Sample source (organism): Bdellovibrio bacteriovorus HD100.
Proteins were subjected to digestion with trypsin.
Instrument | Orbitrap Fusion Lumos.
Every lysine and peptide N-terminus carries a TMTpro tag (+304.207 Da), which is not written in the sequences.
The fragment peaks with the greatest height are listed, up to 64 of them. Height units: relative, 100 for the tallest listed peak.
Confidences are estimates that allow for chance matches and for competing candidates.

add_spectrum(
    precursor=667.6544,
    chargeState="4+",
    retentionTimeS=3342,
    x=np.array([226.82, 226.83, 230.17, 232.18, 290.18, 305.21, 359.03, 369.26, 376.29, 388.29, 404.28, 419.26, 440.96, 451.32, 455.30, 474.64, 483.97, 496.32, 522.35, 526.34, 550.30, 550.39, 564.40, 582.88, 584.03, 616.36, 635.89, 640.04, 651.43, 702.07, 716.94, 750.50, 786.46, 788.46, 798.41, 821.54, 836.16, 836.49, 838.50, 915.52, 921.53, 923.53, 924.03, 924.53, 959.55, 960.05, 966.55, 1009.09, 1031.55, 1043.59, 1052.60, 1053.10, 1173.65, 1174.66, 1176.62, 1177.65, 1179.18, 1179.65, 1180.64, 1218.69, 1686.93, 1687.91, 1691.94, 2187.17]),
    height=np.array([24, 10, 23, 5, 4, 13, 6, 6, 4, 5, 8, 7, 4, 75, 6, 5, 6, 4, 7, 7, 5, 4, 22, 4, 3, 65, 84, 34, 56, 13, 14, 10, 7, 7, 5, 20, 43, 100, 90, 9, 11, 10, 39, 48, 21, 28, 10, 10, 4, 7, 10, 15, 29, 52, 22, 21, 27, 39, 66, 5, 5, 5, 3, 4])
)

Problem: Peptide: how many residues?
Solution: 18 residues long.

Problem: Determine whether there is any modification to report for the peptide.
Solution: No.

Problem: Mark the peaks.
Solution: 305.21 is intact tag; 369.26 is b1^2; 440.96 is b7^3; 451.32 is y1; 455.30 is b3^2; 483.97 is b8^3; 526.34 is b5^2; 564.40 is y2; 582.88 is b6^2; 616.36 is b13^3; 640.04 is b14^3; 651.43 is y3; 702.07 is b16^3; 716.94 is b8-NH3^2; 750.50 is y4; 821.54 is y5; 915.52 is y16^2; 924.03 is b13^2; 924.53 is b13^2 13C; 959.55 is b14^2; 960.05 is b14^2 13C; 1009.09 is b15^2; 1043.59 is b16-H2O^2; 1052.60 is b16^2; 1053.10 is b16^2 13C; 1218.69 is y10

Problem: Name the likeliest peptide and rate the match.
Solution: KTAAAIREPGGADAVSLK
Certainty: secure

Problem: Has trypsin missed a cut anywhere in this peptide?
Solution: 2, namely after K1 and R7.

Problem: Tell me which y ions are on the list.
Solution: y1, y2, y3, y4, y5, y10 and y16.

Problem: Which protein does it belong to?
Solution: Putative membrane protein with protease subunit (Bd2675, Q6MJU3), residues 247 to 264.